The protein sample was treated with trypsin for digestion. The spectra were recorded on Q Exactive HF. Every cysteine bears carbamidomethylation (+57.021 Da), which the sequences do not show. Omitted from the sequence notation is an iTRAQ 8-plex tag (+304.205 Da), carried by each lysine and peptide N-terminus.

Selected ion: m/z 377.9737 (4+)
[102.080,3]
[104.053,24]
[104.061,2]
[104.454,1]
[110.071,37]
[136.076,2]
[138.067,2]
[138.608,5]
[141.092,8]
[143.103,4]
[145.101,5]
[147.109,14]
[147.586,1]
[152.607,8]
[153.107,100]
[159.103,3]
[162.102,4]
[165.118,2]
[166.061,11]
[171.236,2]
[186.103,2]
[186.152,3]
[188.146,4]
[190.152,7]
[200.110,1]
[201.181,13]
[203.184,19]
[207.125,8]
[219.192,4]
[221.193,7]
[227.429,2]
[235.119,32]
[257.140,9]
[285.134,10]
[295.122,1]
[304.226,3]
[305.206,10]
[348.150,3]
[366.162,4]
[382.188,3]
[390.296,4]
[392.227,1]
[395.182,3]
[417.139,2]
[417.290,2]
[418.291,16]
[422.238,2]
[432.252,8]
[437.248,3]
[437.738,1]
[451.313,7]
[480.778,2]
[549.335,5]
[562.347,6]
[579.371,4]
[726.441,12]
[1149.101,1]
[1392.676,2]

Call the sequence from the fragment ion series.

In neutral form, the 4+ precursor at m/z 377.9737 has a mass of 1507.866 Da.

y-ion series, C-terminus onward, starting at 19.018 (water plus a proton):
y1 451.313: +432.295 = K(+304.21)
y2 579.371: +128.058 = Q
y3 726.441: +147.070 = F
The gap from the last y ion to the whole peptide (MH+) is 782.43, which corresponds to an unresolved gap

b ladder, read from the N-terminal end, beginning with a proton (1.007):
b1 418.291: +417.284 = L/I with the terminal +304.21
b2 549.335: +131.044 = M

b 549.335 plus y 726.441 differs from the neutral mass plus two protons by 234.10 = tentatively A + Y, or F + S, or H + P, order unknown

So far the sequence reads LM{234.10}FQK, with masses in place of the unread parts. Read L as L or I.

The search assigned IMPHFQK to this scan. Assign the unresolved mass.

The gap of 234.10 is PH, calculated 234.112.
Total: 1507.879 Da calculated, 1507.866 Da from the precursor.

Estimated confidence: 99%
Peak annotations:
  104.053 M immonium
  110.071 H immonium
  390.296 a1
  392.227 b4++
  418.291 b1
  432.252 y4++
  451.313 y1
  480.778 y5++
  549.335 b2
  562.347 y2-NH3
  579.371 y2
  726.441 y3